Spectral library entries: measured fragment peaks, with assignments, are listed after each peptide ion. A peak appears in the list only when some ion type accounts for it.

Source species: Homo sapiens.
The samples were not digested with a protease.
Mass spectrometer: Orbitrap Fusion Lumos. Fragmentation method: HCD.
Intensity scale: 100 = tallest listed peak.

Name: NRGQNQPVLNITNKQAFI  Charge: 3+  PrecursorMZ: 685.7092
```text
120.081 <100%> <F immonium>
132.102 <16%> <y1>
279.170 <24%> <y2>
341.157 <12%> <b6-NH3^2>
349.670 <30%> <b6^2>
398.196 <22%> <b7^2>
456.233 <11%> <b4>
570.276 <13%> <b5>
698.333 <77%> <b6>
821.454 <23%> <y7>
844.953 <18%> <b15-NH3^2>
853.458 <18%> <b15^2>
866.464 <14%> <a8>
880.465 <12%> <b16-NH3^2>
888.978 <34%> <b16^2>
889.479 <40%> <b16^2 iso1>
894.455 <42%> <b8>
1007.538 <22%> <b9>
1048.582 <12%> <y9>
1121.583 <15%> <b10>
1234.670 <12%> <b11>
```
P(correct): 99%

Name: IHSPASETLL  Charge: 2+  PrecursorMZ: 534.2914
```text
110.071 <6%> <H immonium>
132.102 <24%> <y1>
187.144 <8%> <int TL-CO>
215.139 <13%> <int TL>
245.186 <20%> <y2>
251.150 <14%> <b2>
338.182 <16%> <b3>
352.672 <7%> <b7-H2O^2>
403.196 <38%> <b8-H2O^2>
412.200 <13%> <b8^2>
506.273 <14%> <b5>
593.306 <8%> <b6>
704.336 <12%> <b7-H2O>
722.348 <29%> <b7>
805.385 <100%> <b8-H2O>
823.394 <66%> <b8>
918.468 <14%> <b9-H2O>
936.479 <18%> <b9>
```
P(correct): 99%

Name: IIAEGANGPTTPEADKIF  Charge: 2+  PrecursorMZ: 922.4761
```text
155.081 <12%> <int GP>
199.180 <100%> <a2>
201.087 <18%> <int AE>
227.175 <56%> <b2>
244.129 <17%> <int DK>
258.108 <24%> <int AEG>
298.213 <25%> <b3>
329.145 <14%> <int AEGA>
413.167 <22%> <int PEAD>
522.293 <12%> <y4>
541.262 <59%> <int PEADK>
654.347 <42%> <int PEADKI>
819.425 <99%> <y7>
920.474 <19%> <y8>
1118.569 <37%> <y10>
1175.596 <38%> <y11>
1289.637 <36%> <y12>
1360.668 <17%> <y13>
1417.694 <41%> <y14>
1546.740 <13%> <y15>
1617.767 <25%> <y16>
```
P(correct): 99%

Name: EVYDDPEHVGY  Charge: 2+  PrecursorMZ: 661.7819
```text
110.071 <22%> <H immonium>
136.076 <92%> <Y immonium>
182.081 <16%> <y1>
201.124 <100%> <a2>
211.107 <12%> <b2-H2O>
229.118 <31%> <b2>
251.103 <14%> <int YD-CO>
279.098 <20%> <int YD>
364.162 <9%> <int PEH>
394.126 <14%> <int YDD>
463.231 <12%> <int PEHV>
475.230 <20%> <y4>
701.326 <59%> <y6>
816.354 <23%> <y7>
931.381 <30%> <y8>
1094.443 <37%> <y9>
```
P(correct): 99%

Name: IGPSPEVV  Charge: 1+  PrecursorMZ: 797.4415
```text
127.087 <4%> <int GP-CO>
155.082 <4%> <int GP>
157.097 <7%> <int PS-CO>
167.082 <7%> <int PS-H2O>
185.092 <10%> <int PS>
199.108 <8%> <int PE-CO>
217.155 <9%> <y2>
224.103 <8%> <int GPS-H2O>
227.103 <63%> <int PE>
242.114 <11%> <int GPS>
314.135 <5%> <int SPE>
326.171 <62%> <int PEV>
327.203 <5%> <a4>
337.187 <15%> <b4-H2O>
355.197 <9%> <b4>
411.187 <16%> <int PSPE>
413.203 <5%> <int SPEV>
425.240 <8%> <y4-H2O>
443.250 <100%> <y4>
510.256 <14%> <int PSPEV>
530.283 <6%> <y5>
553.298 <4%> <a6>
563.282 <8%> <b6-H2O>
581.292 <14%> <b6>
627.335 <26%> <y6>
652.366 <13%> <a7>
662.352 <9%> <b7-H2O>
680.362 <24%> <b7>
684.357 <16%> <y7>
```
P(correct): 99%